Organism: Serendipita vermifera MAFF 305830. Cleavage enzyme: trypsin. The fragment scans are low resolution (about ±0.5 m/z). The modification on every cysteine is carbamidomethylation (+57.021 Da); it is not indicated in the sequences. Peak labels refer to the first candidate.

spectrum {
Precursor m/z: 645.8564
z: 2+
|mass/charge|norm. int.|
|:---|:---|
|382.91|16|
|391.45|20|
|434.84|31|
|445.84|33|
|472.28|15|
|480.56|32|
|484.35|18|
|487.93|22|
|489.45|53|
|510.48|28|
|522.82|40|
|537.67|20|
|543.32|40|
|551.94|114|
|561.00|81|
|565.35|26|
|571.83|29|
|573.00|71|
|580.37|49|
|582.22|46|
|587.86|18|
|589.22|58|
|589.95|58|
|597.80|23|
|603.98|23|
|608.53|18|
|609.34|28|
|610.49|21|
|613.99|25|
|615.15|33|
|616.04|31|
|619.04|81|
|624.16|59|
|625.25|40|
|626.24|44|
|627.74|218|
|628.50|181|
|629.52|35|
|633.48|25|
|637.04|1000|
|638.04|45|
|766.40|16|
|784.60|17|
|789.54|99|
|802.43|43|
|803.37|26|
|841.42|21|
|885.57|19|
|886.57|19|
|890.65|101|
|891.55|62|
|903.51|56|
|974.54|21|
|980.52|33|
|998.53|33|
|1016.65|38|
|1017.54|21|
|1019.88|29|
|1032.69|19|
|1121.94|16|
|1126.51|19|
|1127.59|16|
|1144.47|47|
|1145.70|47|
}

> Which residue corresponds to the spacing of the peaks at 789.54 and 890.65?
The spacing comes out at 101.11. That corresponds to threonine (T), residue mass 101.05.

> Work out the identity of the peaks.
445.84 (y(7)^2+); 484.35 (b(5)-18); 489.45 (y(4)); 551.94 (y(9)-18^2+); 561.00 (y(9)^2+); 637.04 (p-18^2+); 789.54 (y(6)); 802.43 (b(7)); 803.37 (b(7) iso1); 890.65 (y(7)); 891.55 (y(7) iso1); 903.51 (b(8)); 998.53 (b(9)-18); 1016.65 (b(9)); 1017.54 (b(9) iso1)

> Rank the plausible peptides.
1. IGTETYHTLKK 99%